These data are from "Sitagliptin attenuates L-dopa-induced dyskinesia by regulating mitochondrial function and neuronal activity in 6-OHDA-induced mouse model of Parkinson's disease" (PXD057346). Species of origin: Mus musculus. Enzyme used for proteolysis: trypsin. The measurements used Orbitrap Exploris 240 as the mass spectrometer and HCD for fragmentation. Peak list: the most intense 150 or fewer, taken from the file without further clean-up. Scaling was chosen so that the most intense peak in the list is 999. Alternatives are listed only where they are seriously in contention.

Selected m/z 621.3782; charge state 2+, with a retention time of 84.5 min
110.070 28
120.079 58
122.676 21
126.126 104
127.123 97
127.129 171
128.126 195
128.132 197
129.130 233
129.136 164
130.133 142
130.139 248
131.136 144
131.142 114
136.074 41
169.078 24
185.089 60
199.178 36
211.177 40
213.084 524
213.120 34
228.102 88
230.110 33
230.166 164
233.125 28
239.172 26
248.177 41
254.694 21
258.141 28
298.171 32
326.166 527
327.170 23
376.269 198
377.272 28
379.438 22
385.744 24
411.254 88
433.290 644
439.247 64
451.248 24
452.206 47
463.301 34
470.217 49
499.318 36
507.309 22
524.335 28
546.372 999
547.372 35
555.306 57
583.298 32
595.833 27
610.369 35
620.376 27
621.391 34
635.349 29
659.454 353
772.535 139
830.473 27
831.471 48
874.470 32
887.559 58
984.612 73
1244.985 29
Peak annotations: 376.269 y1 +K[TMT6plex], 433.290 y2 +G, 546.372 y3 +L, 659.454 y4 +I, 772.535 y5 +L, 887.559 y6 +D, 984.612 y7 +P, 258.141 b3 +SGL, 470.217 b5 +PD, 583.298 b6 +L, 452.206 b5-H2O, 555.306 a6, 185.089 internal PD-CO, 213.084 internal PD, 326.166 internal LPD, 439.247 internal LPDL, 230.166 intact tag, 126.126 reporter ion, 127.123 reporter ion, 127.129 reporter ion, 128.126 reporter ion, 128.132 reporter ion, 129.130 reporter ion, 129.136 reporter ion, 130.133 reporter ion, 130.139 reporter ion, 131.136 reporter ion, 131.142 reporter ion, 327.170 internal LPD isotope, 377.272 y1 isotope, 547.372 y3 isotope
Assignment: SGLPDLILGK[TMT6plex]
Match confidence: 99%
Mods: a TMT 6/10/11-plex tag on K10 | Calculated monoisotopic mass: 1240.7594 Da | Mass error: -14.1 ppm | Explained intensity: 84% | Cleavages seen: 7 of 9 | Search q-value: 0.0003 | Neutral mass: 1240.742 Da